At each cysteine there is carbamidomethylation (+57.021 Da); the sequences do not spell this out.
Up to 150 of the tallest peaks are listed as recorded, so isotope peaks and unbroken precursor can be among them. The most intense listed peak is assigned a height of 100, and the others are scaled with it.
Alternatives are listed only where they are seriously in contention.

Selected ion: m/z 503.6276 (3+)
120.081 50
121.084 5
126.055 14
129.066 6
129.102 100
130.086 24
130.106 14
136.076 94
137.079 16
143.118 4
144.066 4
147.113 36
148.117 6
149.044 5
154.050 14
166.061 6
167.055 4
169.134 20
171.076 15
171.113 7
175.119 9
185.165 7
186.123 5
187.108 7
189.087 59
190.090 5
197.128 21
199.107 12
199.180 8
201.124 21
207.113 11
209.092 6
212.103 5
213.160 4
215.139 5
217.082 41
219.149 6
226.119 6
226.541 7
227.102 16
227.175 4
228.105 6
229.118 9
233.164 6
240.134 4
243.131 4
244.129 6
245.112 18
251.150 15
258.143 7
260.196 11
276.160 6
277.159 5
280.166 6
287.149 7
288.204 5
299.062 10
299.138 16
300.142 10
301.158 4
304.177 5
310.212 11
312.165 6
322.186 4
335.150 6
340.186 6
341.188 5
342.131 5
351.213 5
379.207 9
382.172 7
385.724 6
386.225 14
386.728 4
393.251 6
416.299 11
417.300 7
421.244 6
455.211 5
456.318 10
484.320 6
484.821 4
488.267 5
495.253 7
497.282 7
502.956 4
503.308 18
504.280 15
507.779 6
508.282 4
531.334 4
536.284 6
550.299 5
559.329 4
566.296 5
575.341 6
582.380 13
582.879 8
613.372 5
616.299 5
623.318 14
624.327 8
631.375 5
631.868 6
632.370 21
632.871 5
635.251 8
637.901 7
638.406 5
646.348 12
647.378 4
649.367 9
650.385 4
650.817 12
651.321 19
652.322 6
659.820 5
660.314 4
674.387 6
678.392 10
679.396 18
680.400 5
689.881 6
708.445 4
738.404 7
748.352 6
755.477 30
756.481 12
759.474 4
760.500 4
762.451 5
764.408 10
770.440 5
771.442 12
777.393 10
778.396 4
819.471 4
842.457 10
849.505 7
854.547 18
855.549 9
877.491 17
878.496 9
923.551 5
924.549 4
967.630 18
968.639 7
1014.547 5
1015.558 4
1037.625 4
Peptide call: SEEPVLVGKNPVIK
P(correct): 99%
Lower-ranked matches: n/a
Mods: none | Chemical formula: C68H117N17O21 | Matched intensity: 29% | Protein's organism: Fervidobacterium pennivorans | Precursor neutral mass: 1507.861 Da | Specificity: one end was not made by the enzyme | Order not fixed by the main ion series: S1-E2, P4-V5, G8-N10, P11-V12
Peak labels: 129.102 [y1-H2O] | 130.086 [y1-NH3] | 130.106 [y1-H2O iso1] | 147.113 [y1] | 148.117 [y1 iso1] | 189.087 [a2] | 190.090 [a2 iso1] | 217.082 [b2] | 260.196 [y2] | 310.212 [internal PVL] | 455.211 [internal EEPV] | 456.318 [y4] | 484.320 [y9++] | 484.821 [y9++ iso1] | 582.380 [y11++] | 582.879 [y11++ iso1] | 637.901 [y12-H2O++] | 638.406 [y12-H2O++ iso1] | 755.477 [y7] | 756.481 [y7 iso1] | 854.547 [y8] | 855.549 [y8 iso1] | 967.630 [y9] | 968.639 [y9 iso1]

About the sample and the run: In terms of species, the sample is from Fervidobacterium pennivorans DSM 9078. Sample conditions: strain: DSM 9078; genome: CP003260. Protein digestion was performed with trypsin. Instrument used: Orbitrap Exploris 480.